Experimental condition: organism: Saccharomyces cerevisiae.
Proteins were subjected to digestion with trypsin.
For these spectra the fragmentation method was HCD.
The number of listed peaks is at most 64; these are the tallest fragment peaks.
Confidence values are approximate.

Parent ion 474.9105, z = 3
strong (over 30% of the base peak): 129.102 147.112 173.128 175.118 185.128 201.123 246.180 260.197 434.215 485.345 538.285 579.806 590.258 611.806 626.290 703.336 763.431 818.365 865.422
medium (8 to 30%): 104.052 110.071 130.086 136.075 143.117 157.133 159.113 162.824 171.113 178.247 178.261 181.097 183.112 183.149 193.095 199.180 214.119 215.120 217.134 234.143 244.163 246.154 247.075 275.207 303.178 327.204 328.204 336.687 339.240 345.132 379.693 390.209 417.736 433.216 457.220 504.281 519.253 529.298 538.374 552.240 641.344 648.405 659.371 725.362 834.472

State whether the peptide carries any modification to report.
Yep: oxidation on M3.

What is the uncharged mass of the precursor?
With 1.00728 as the proton mass, (m/z − 1.00728) × 3 = 1421.710 Da.

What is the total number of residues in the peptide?
Number of residues: 12.

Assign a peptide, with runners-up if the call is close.
1. SIM(ox)PLSHHESIR | 0.99

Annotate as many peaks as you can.
m/z 104.05: Imm-M
m/z 110.07: Imm-H
m/z 173.13: a2
m/z 175.12: y1
m/z 183.11: b2-H2O
m/z 201.12: b2
m/z 433.22: y7(2+)
m/z 504.28: y4
m/z 538.29: y9(2+)
m/z 579.81: y10-CH4SO(2+)
m/z 611.81: y10(2+)
m/z 641.34: y5
m/z 865.42: y7
Further peaks fit a co-eluting peptide: LADYPIKK [z=2] - y1 147.11, b2 185.13, y2 275.21, y4 485.35, y5 648.41, y6 763.43, y7 834.47